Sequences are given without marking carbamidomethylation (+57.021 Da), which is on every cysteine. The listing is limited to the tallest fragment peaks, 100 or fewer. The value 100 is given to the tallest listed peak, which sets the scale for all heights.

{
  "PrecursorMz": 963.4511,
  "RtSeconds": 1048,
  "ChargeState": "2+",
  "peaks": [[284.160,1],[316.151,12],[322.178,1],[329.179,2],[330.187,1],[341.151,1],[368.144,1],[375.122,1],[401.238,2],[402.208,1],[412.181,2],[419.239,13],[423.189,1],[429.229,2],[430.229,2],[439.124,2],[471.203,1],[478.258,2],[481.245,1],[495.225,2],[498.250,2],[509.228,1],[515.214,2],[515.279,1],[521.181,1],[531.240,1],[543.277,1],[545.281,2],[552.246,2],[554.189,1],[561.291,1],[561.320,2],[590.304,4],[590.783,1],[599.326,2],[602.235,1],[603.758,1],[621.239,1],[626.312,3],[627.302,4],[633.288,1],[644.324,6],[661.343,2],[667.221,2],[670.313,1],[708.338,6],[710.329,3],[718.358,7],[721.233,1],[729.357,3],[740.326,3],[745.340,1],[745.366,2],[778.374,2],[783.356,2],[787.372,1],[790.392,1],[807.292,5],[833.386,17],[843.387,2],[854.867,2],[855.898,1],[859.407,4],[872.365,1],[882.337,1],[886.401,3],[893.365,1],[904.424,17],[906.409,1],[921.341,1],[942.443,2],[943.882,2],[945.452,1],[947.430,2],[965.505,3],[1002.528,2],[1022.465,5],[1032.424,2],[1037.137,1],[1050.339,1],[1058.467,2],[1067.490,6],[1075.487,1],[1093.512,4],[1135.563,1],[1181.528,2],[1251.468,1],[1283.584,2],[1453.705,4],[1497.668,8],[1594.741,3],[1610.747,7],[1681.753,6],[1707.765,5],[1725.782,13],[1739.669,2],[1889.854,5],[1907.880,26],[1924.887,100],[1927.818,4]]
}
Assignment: SIDLNTTNYAN[Deamidated]GAGNPFR 99%
Modifications: deamidation on N11; Formula: C82H124N24O30; Calculated monoisotopic mass: 1924.8915 Da; Precursor error: -2.0 ppm; Bonds covered: 13 of 17; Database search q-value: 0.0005; From protein: Glucan endo-1,3-beta-D-glucosidase (Amuc_0724, B2UQ26); Order not fixed by the main ion series: S1-I2, G14-N15, P16-R18
Identified fragments: 316.151: b3 | 329.179: int LNT | 401.238: a4 | 402.208: y3-NH3 | 419.239: y3 | 429.229: b4 | 430.229: int LNTT | 515.279: a5 | 543.277: b5 | 590.304: y5 | 626.312: b6-H2O | 627.302: b6-NH3 | 633.288: y12-NH3++ | 644.324: b6 | 661.343: y6 | 718.358: y7 | 740.326: y14-H2O++ | 745.366: b7 | 833.386: y8 | 854.867: y16-NH3++ | 859.407: b8 | 904.424: y9 | 1022.465: b9 | 1067.490: y10 | 1075.487: b10-H2O | 1093.512: b10 | 1181.528: y11 | 1497.668: y14 | 1610.747: y15 | 1707.765: y16-H2O | 1725.782: y16

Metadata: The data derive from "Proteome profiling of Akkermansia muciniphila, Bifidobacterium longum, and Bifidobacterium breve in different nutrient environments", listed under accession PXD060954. Organism of origin: Akkermansia muciniphila ATCC BAA-835. Conditions of this sample: strain: ATCC BAA-835; treatment: monoculture; medium: BHI base medium; material: cell pellet; time: 24 h. Enzyme: trypsin. Measured on timsTOF Pro.